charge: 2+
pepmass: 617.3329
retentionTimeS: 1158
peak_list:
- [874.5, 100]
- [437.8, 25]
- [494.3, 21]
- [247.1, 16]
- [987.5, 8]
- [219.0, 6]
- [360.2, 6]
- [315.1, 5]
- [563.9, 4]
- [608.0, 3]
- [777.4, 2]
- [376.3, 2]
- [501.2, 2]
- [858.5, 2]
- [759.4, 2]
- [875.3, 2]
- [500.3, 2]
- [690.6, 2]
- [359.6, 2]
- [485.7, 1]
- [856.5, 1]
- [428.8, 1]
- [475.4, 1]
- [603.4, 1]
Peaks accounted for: 376.3 = y3, 777.4 = y7, 874.5 = y8, 437.8 = y8(2+), 987.5 = y9, 494.3 = y9(2+), 247.1 = b2, 360.2 = b3, 858.5 = b8, 219.0 = a2, 875.3 = y8 iso1
Best hit: VFIPSSQVSNR
Estimated confidence: 0.99
PTMs: none | Elemental formula: C54H88N16O17 | Backbone bonds with an ion: 4 of 10 | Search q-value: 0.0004 | Protein: 4-hydroxy-3-methylbut-2-enyl diphosphate reductase (ispH, A0A136WDG3) | Protein positions: 420-430 | Organism: Anaerotignum neopropionicum | Precursor neutral mass: 1232.651 Da | Order not fixed by the main ion series: V1-F2, S5-V8, S9-R11

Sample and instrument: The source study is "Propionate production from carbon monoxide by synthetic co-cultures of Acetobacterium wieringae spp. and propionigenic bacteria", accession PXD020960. Species in the dataset: Acetobacterium wieringae and Anaerotignum neopropionicum DSM 3847. Recorded for this sample: strain: Acetobacterium wieringae strain JM + Anaerotignum neopropionicum DSM 3847; material: cell pellet; treatment: carbon monoxide with 20 mM acetate; medium: basal medium with 1 mM formate, 0.1 g/L yeast extract, 20 mM acetate, CO/N2/CO2 (50:30:20) headspace; time: day 4; extract: SDS lysate, in-gel trypsin digest; fraction: gel slice 2. Enzymatic digestion was performed using trypsin. Acquisition details: instrument LTQ Orbitrap, fragmentation CID. Fragment m/z values are accurate only to about 0.5.